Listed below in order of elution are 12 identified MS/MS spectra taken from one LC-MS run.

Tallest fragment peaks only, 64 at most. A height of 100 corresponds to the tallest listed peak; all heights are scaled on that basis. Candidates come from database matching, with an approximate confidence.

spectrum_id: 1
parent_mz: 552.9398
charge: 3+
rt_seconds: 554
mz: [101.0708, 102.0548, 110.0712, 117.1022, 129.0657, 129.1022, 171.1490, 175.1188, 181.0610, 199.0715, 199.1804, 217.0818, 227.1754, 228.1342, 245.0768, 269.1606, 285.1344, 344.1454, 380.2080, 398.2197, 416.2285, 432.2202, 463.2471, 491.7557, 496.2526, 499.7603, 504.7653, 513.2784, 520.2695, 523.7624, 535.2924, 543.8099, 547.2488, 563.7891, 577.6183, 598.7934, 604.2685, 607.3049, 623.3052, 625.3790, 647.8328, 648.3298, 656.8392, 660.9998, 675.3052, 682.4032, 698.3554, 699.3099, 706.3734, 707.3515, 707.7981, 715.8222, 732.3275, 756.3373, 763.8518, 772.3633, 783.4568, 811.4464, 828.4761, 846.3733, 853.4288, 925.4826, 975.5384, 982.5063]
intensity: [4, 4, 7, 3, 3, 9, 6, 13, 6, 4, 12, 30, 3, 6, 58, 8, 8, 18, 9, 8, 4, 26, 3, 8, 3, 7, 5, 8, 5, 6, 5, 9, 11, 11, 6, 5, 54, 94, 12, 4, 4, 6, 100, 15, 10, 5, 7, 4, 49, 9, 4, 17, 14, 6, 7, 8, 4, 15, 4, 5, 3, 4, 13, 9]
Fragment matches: y1 = 175.1188, y4 = 432.2202, y5 = 547.2488, y6 = 604.2685, y7 = 675.3052, y8 = 732.3275, y9 = 846.3733, y15++ = 715.8222, y16++ = 772.3633, b2 = 227.1754, b6 = 625.3790, b7 = 682.4032, b8 = 811.4464, b9 = 925.4826, b9++ = 463.2471, b10 = 982.5063, b10++ = 491.7557, y16-NH3++ = 763.8518, b5-NH3++ = 269.1606, a2 = 199.1804, E immonium = 102.0548
Ranked matches:
- LLNRGAGENGAGDGAER, probability 99%
Modifications: none | Theoretical neutral mass: 1655.7976 Da | Taxon: Akkermansia muciniphila

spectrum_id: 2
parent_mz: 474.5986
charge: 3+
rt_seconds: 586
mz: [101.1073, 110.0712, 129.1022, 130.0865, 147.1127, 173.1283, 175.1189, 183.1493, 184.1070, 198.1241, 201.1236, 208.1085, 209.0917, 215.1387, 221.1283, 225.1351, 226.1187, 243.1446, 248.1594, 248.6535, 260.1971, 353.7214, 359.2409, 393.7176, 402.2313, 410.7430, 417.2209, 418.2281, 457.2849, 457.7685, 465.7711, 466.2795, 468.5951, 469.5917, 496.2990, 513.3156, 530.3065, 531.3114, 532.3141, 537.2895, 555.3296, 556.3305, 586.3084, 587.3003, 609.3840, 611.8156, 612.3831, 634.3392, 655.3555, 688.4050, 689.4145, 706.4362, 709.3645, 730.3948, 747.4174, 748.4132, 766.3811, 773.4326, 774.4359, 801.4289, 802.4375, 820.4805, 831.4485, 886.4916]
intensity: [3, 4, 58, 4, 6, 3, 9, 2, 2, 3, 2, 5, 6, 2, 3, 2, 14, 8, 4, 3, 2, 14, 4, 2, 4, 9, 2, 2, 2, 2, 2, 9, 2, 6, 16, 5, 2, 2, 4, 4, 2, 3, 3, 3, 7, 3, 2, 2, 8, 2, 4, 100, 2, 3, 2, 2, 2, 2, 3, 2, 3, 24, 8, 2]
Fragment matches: y1 = 147.1127, y6 = 709.3645, b5 = 513.3156, b6 = 612.3831, y1-H2O = 129.1022, y1-NH3 = 130.0865, b5-H2O++ = 248.1594, precursor-H2O+++ = 468.5951, K immonium = 101.1073
Ranked matches:
- TRVGVVTSTKMDK, probability 90%
Modifications: none | Theoretical neutral mass: 1420.7708 Da | Taxon: Akkermansia muciniphila
Likely interfering peptide: KNPLHALR (2+, m/z 474.79): y1 = 175.1189, b2 = 243.1446, y3 = 359.2409, y4 = 496.2990, y5 = 609.3840, y6 = 706.4362, y7 = 820.4805

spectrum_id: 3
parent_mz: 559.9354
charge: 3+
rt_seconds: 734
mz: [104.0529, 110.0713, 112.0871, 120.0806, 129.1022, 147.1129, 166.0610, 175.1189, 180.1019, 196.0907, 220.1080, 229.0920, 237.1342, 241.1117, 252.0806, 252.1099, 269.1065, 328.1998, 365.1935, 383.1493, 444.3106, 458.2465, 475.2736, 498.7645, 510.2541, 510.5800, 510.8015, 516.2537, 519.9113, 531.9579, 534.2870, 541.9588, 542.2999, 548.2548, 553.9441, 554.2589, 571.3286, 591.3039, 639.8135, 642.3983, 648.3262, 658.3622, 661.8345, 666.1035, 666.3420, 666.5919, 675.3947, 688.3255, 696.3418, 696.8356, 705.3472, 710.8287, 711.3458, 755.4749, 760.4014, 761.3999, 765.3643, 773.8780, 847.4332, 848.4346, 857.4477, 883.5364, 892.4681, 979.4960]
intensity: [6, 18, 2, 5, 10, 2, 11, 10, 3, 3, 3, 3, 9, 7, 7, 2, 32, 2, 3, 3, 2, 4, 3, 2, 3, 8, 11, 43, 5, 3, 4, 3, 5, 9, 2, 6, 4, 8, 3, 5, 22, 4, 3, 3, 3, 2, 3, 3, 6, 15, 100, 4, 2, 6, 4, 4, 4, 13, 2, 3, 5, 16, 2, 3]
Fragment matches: y1 = 175.1189, y4 = 475.2736, y6 = 675.3947, y9++ = 498.7645, y10++ = 534.2870, y11++ = 591.3039, y12++ = 648.3262, y13++ = 705.3472, y14++ = 773.8780, y14+++ = 516.2537, b2 = 269.1065, b3 = 383.1493, y4-NH3 = 458.2465, y5-NH3 = 571.3286, y6-NH3 = 658.3622, y8-NH3 = 892.4681, y9-NH3 = 979.4960, y12-NH3++ = 639.8135, y13-H2O++ = 696.3418, y13-NH3++ = 696.8356, y14-NH3++ = 765.3643, a2 = 241.1117, precursor-NH3+++ = 554.2589, NN internal = 229.0920, HN internal = 252.1099, M immonium = 104.0529, H immonium = 110.0713, R-NH3 immonium = 112.0871, F immonium = 120.0806
Ranked matches:
- MHNNNASSFSISGRR, probability 99%
Modifications: none | Theoretical neutral mass: 1676.7801 Da | Taxon: Akkermansia muciniphila

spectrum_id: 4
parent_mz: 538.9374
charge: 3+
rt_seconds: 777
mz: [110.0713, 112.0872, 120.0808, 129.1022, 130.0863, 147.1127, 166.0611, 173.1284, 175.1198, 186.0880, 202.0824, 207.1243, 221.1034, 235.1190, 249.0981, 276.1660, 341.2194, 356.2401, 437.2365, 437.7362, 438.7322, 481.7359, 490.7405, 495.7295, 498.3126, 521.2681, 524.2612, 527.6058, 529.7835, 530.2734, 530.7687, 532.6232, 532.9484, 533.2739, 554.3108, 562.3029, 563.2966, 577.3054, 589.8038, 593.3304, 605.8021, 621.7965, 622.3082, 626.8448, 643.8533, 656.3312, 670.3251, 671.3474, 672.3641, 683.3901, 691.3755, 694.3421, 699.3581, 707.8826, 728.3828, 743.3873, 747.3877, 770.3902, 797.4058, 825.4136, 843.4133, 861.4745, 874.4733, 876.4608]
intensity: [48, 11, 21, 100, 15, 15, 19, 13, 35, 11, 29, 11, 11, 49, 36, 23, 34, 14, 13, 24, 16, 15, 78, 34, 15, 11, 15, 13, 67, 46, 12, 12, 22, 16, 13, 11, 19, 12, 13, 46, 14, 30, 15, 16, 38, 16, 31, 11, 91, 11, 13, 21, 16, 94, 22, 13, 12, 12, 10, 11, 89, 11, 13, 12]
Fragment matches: y1 = 175.1198, y2 = 276.1660, y6 = 747.3877, y12++ = 694.3421, b5 = 563.2966, b7 = 797.4058, b11++ = 605.8021, b12++ = 670.3251, precursor-NH3+++ = 533.2739, R-NH3 immonium = 112.0872, F immonium = 120.0808
Ranked matches:
- ARTAYFSAARDETR, probability 90%
Modifications: none | Theoretical neutral mass: 1613.7910 Da | Taxon: Akkermansia muciniphila

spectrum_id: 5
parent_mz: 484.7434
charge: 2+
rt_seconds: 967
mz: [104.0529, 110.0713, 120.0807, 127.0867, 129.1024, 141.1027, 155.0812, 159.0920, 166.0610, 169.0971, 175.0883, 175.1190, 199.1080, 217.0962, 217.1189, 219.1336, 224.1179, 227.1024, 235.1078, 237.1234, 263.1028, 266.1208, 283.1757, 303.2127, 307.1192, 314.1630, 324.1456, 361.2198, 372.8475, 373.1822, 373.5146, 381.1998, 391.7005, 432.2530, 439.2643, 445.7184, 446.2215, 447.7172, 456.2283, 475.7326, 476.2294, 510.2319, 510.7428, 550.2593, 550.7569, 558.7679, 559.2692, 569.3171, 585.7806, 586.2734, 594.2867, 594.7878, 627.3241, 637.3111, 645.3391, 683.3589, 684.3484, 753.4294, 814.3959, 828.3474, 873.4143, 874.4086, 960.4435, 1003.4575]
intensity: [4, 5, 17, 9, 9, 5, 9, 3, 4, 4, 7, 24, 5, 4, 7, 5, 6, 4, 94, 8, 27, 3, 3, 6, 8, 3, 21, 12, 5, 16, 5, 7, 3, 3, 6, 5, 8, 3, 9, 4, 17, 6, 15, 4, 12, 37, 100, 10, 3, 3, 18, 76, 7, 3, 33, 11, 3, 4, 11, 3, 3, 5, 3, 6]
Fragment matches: y1 = 175.1190, y2 = 303.2127, y3 = 432.2530, y4 = 569.3171, y5 = 683.3589, y6 = 814.3959, y7++ = 456.2283, b2 = 155.0812, y7-NH3++ = 447.7172, a2 = 127.0867, precursor-H2O++ = 475.7326, precursor-NH3++ = 476.2294, M immonium = 104.0529, H immonium = 110.0713
Ranked matches:
- GPMNHEKR, probability 99%
Modifications: none | Theoretical neutral mass: 967.4658 Da | Taxon: Akkermansia muciniphila

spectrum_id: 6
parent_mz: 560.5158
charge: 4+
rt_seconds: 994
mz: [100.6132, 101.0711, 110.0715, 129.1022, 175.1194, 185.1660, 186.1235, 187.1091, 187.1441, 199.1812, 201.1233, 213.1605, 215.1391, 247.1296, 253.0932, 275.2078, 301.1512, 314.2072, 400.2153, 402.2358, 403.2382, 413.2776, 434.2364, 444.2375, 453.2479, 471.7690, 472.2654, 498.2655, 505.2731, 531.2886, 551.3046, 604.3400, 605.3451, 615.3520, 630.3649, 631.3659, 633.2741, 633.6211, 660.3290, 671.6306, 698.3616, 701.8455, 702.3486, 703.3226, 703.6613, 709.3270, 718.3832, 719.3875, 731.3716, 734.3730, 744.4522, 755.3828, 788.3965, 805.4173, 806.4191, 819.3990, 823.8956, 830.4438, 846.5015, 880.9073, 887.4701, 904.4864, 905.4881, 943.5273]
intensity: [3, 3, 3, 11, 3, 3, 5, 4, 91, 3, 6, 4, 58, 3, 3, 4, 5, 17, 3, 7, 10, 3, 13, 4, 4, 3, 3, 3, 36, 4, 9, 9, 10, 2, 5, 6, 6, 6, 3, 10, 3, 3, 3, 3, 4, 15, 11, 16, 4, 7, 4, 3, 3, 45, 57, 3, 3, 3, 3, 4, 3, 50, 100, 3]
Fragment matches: y6++ = 400.2153, y11++ = 701.8455, y15++ = 880.9073, y17+++ = 671.6306, y18+++ = 709.3270, a2 = 199.1812, a3 = 314.2072, Q immonium = 101.0711, H immonium = 110.0715, y11++ 13C = 702.3486
Ranked matches:
- IIDHDGDASMEQKKREGYF, probability 90%
Modifications: none | Theoretical neutral mass: 2238.0375 Da | Taxon: Akkermansia muciniphila
Likely interfering peptide: GSGDRYGQNSSGKLVAEGVEAR (4+, m/z 560.03): y1 = 175.1194, y5 = 531.2886, y6 = 660.3290, y7 = 731.3716, y8 = 830.4438, y9 = 943.5273

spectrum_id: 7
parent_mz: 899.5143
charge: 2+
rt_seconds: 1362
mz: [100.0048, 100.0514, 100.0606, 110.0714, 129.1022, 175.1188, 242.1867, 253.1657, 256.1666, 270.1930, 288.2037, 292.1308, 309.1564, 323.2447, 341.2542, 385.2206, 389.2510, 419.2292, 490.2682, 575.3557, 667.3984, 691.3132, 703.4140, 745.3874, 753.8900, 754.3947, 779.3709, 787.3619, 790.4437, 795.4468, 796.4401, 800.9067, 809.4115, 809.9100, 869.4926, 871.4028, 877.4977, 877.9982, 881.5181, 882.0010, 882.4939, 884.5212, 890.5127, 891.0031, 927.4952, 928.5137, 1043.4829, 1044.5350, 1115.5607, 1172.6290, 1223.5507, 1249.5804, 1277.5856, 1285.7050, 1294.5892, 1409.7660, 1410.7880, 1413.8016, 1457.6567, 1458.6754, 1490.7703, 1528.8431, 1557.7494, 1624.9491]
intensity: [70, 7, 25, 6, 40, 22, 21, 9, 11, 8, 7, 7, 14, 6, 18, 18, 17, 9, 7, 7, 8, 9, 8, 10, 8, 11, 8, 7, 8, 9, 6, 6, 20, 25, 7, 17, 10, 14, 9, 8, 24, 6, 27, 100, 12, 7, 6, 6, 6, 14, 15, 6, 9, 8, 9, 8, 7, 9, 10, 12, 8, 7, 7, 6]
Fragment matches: y1 = 175.1188, y2 = 288.2037, y3 = 389.2510, y12 = 1172.6290, y13 = 1285.7050, y14 = 1413.8016, y15 = 1528.8431, b2 = 270.1930, b3 = 385.2206, b14 = 1409.7660, b2-NH3 = 253.1657, precursor-H2O++ = 890.5127, precursor-NH3++ = 891.0031
Ranked matches:
- LRDKLGAASASPLETLR, probability 90%
Modifications: none | Theoretical neutral mass: 1797.0108 Da | Taxon: Akkermansia muciniphila

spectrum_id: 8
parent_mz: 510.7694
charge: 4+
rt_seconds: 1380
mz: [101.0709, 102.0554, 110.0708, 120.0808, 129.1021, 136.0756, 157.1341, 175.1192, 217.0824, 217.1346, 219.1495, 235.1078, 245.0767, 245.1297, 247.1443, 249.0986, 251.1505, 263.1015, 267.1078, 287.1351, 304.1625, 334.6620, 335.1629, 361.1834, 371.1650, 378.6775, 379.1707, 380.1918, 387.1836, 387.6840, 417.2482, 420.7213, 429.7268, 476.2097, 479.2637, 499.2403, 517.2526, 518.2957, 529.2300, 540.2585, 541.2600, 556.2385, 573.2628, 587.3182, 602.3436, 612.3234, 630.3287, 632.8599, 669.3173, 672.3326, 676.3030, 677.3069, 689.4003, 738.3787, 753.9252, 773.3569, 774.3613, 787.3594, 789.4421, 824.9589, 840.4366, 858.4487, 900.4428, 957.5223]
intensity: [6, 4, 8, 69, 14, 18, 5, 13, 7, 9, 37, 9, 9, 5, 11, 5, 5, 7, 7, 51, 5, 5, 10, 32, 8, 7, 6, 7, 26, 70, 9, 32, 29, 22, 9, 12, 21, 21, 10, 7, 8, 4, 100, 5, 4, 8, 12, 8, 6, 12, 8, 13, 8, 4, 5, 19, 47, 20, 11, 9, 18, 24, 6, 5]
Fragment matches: y10++ = 632.8599, y11++ = 689.4003, y12++ = 753.9252, y13++ = 789.4421, y14++ = 824.9589, b2 = 263.1015, y1-H2O = 129.1021, a2 = 235.1078, Q immonium = 101.0709, E immonium = 102.0554, H immonium = 110.0708, F immonium = 120.0808
Ranked matches:
- FDEAAELHEQQVVRLQK, probability 90%
Modifications: none | Theoretical neutral mass: 2039.0436 Da | Taxon: Akkermansia muciniphila
Likely interfering peptide: EHIHILDVPDGER (3+, m/z 510.59): y1 = 175.1192, b2 = 267.1078, y2 = 304.1625, y3 = 361.1834, b3 = 380.1918, y4 = 476.2097, b4 = 517.2526, y5 = 573.2628, y6 = 672.3326, y7 = 787.3594, b7 = 858.4487, y8 = 900.4428

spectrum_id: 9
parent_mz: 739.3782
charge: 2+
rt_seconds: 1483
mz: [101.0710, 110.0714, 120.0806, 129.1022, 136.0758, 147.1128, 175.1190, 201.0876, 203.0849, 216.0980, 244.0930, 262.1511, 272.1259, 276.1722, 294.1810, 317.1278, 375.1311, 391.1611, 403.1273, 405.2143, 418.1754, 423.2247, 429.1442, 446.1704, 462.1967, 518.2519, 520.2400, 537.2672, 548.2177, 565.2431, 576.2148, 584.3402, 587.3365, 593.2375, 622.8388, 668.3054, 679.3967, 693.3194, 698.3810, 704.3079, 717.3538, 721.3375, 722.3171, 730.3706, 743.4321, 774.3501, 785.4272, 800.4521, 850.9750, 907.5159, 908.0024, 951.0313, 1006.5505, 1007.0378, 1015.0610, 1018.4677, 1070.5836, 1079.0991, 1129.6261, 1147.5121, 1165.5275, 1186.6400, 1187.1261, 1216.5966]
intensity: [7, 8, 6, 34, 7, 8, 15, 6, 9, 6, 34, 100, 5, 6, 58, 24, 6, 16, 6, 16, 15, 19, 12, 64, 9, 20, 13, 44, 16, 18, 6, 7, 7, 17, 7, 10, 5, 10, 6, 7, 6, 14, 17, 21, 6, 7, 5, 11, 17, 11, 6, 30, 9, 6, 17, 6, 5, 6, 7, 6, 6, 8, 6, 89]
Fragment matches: y1 = 175.1190, y2 = 262.1511, y7 = 693.3194, y9++ = 518.2519, b6 = 785.4272, b11 = 1216.5966, y9-NH3 = 1018.4677, y10-NH3 = 1147.5121, precursor-H2O++ = 730.3706
Ranked matches:
- LSLEWRGTTGDSR, probability 90%
Modifications: none | Theoretical neutral mass: 1476.7321 Da | Taxon: Akkermansia muciniphila

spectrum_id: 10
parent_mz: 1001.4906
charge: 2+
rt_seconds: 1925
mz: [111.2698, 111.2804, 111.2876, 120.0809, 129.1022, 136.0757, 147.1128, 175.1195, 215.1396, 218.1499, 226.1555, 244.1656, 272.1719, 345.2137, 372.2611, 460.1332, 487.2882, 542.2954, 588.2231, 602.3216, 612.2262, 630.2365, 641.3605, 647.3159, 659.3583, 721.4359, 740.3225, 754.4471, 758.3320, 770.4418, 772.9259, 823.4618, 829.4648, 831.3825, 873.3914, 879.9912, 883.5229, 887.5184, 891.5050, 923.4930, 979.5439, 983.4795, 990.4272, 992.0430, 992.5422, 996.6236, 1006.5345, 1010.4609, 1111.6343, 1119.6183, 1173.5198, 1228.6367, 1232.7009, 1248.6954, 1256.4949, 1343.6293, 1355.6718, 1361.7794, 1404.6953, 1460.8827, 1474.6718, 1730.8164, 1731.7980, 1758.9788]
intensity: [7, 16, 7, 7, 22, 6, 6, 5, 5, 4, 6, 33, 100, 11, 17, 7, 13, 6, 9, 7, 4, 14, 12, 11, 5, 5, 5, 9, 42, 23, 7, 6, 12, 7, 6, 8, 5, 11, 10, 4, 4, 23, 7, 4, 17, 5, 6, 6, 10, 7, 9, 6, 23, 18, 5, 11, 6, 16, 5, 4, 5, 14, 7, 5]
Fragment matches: y1 = 175.1195, y2 = 272.1719, y5 = 647.3159, y8 = 1010.4609, y9 = 1173.5198, y11 = 1343.6293, y12 = 1474.6718, b6 = 659.3583, b8 = 829.4648, b12 = 1355.6718, b15 = 1730.8164, F immonium = 120.0809, Y immonium = 136.0757
Ranked matches:
- KAINTMGLYFSEPYDPR, probability 90%
Modifications: none | Theoretical neutral mass: 2000.9666 Da | Taxon: Akkermansia muciniphila
Likely interfering peptide: LDKNAVLHDLLPTNITPK (2+, m/z 1001.57): y1 = 147.1128, y2 = 244.1656, y3 = 345.2137, b5 = 542.2954, b6 = 641.3605, b7 = 754.4471, y7 = 770.4418, y8 = 883.5229, b8 = 891.5050, b9 = 1006.5345, y10 = 1111.6343, b10 = 1119.6183, b11 = 1232.7009, y11 = 1248.6954, y12 = 1361.7794, b16 = 1758.9788

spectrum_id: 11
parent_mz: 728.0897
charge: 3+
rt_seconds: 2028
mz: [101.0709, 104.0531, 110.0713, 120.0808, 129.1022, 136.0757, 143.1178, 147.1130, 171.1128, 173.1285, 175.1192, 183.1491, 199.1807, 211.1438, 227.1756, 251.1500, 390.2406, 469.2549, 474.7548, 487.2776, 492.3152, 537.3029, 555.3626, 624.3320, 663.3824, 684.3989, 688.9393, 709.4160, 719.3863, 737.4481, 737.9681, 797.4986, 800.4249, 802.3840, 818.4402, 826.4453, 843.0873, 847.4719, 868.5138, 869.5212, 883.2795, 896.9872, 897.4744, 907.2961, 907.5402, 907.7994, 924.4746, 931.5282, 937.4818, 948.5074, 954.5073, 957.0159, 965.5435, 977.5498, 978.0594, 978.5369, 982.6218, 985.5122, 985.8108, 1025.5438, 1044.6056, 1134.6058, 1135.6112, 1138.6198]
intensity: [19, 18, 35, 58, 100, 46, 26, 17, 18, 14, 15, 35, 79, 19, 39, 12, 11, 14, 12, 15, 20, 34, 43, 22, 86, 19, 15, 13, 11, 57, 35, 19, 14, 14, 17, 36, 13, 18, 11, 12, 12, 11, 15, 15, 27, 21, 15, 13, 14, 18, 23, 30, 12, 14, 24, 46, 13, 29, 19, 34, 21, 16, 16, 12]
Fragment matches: y1 = 147.1130, y6 = 663.3824, y7 = 826.4453, y8 = 954.5073, y9 = 1025.5438, y10 = 1138.6198, y15++ = 847.4719, y17++ = 978.5369, b2 = 227.1756, b3 = 390.2406, b9 = 1044.6056, y1-H2O = 129.1022, y8-NH3 = 937.4818, a2 = 199.1807, Q immonium = 101.0709, F immonium = 120.0808, Y immonium = 136.0757
Ranked matches:
- LIYVKVQEALAQYPGFSKK, probability 90%
Modifications: none | Theoretical neutral mass: 2181.2198 Da | Taxon: Akkermansia muciniphila

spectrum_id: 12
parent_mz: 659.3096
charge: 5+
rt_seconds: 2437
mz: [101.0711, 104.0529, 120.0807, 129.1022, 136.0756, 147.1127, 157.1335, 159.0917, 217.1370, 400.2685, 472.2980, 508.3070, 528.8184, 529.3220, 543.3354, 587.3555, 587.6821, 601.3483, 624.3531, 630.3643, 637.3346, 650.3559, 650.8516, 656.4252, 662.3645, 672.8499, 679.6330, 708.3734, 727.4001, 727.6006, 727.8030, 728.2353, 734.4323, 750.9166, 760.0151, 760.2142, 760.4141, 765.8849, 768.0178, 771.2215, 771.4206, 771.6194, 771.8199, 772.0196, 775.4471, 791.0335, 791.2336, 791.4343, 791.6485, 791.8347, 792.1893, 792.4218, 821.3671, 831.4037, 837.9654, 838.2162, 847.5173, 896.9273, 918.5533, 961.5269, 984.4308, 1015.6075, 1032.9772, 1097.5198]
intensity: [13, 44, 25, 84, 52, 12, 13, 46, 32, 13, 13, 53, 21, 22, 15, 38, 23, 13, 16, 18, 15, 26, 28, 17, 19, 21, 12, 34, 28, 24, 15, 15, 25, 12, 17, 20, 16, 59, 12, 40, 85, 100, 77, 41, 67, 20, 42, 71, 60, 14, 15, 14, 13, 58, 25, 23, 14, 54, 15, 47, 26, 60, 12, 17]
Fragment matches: y10++ = 637.3346, y11++ = 672.8499, y12++ = 708.3734, y13++ = 765.8849, y14++ = 831.4037, y15++ = 896.9273, y18++ = 1032.9772, b7 = 821.3671, b8 = 984.4308, b9 = 1097.5198, Q immonium = 101.0711, M immonium = 104.0529, Y immonium = 136.0756
Ranked matches:
- YGKELDDYLMSGQMMDAAQAMHALYRQR, probability 90%
Modifications: none | Theoretical neutral mass: 3291.4933 Da | Taxon: Akkermansia muciniphila
Likely interfering peptide: SRYAAILWPALFGINKR (3+, m/z 659.38): b6 = 662.3645, y6 = 734.4323, b7 = 775.4471, y7 = 847.5173, y8 = 918.5533, b8 = 961.5269, y9 = 1015.6075

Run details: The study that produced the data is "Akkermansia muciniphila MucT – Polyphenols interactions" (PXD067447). Material from Akkermansia muciniphila ATCC BAA-835 was analysed. Sample conditions: strain: MucT (ATCC BAA-835); material: cells; medium: basal medium; treatment: vehicle control; time: 12 h. The protease here was trypsin. The instrument in this experiment was Orbitrap Exploris 480; ions were fragmented by HCD.